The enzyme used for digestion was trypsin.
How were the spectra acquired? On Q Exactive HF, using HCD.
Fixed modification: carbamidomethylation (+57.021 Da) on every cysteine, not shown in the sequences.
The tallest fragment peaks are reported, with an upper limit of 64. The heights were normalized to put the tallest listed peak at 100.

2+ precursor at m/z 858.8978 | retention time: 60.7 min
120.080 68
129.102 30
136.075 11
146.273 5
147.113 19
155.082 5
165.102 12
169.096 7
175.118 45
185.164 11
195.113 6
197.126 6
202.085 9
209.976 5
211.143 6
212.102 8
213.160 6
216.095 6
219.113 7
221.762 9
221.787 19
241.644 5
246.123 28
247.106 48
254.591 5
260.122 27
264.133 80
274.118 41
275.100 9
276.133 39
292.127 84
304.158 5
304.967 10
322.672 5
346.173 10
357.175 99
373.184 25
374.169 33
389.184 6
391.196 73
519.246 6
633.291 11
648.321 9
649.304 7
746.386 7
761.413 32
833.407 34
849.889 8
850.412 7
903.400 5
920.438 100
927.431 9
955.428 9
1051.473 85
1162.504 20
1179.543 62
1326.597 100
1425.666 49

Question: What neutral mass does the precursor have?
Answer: Subtract 1.00728 from the m/z and multiply the result by 2: 1715.781 Da.

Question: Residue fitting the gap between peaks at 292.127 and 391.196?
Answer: Taking the difference yields 99.069, in agreement with valine (V), residue mass 99.068.

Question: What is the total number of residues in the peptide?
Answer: It contains 14 residues.

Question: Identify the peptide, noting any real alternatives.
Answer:
- QYVFQMSSLNSQER (confidence 99%)

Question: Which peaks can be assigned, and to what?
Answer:
mz,ion
120.080,immonium F
136.075,immonium Y
175.118,y1
216.095,internal SQ
264.133,a2
274.118,b2-H2O
275.100,b2-NH3
276.133,internal FQ
292.127,b2
304.158,y2
373.184,b3-H2O
374.169,b3-NH3
391.196,b3
519.246,y4
633.291,y5
648.321,b5-H2O
649.304,b5-NH3
746.386,y6
833.407,y7
849.889,p-H2O++
903.400,y8-NH3
920.438,y8
1051.473,y9
1162.504,y10-NH3
1179.543,y10
1326.597,y11
1425.666,y12